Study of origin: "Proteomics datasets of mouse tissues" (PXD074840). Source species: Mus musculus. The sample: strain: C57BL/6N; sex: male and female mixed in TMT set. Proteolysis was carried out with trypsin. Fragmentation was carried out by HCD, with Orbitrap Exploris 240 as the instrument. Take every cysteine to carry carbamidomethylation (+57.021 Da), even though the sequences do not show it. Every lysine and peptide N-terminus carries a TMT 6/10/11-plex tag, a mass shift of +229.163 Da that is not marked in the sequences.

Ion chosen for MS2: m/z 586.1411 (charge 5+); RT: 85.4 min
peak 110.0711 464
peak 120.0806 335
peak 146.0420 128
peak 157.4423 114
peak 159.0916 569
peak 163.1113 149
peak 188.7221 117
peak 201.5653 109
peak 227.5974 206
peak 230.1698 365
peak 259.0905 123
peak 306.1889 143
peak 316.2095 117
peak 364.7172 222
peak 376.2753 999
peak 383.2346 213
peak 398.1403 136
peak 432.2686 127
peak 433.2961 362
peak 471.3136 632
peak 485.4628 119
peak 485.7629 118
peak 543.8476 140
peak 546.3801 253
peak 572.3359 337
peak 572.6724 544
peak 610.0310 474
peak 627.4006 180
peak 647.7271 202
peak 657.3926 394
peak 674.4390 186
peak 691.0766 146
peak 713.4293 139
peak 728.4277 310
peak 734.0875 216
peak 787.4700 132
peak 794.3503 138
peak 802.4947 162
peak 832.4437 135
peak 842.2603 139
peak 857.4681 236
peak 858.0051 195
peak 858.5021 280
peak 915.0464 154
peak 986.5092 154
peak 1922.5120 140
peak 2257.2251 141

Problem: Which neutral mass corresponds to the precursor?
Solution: First m/z − 1.00728, then × 5: 2925.669 Da.

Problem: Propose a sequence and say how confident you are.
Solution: {"IQWAEELIAAFKEHQQLGK": "very strong, 99%"}

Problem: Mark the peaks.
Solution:
ion	m/z
imm. H	110.07
imm. F	120.08
imm. W	159.09
whole tag	230.17
internal EE	259.09
y1	376.28
y2	433.30
b2	471.31
y3	546.38
y11(3+)	572.34
y11(3+)+i	572.67
y12(3+)	610.03
y13(3+)	647.73
b3	657.39
y4	674.44
y8(2+)	713.43
b4	728.43
y5	802.49
b5	857.47
y11(2+)	858.01
y11(2+)+i	858.50
b6	986.51

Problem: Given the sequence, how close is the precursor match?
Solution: The m/z should be 586.1410 in theory, so the error is +0.2 ppm.

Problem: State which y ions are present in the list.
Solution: y1, y2, y3, y4, y5, y8, y11, y12 and y13.

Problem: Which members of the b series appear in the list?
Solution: b2, b3, b4, b5 and b6.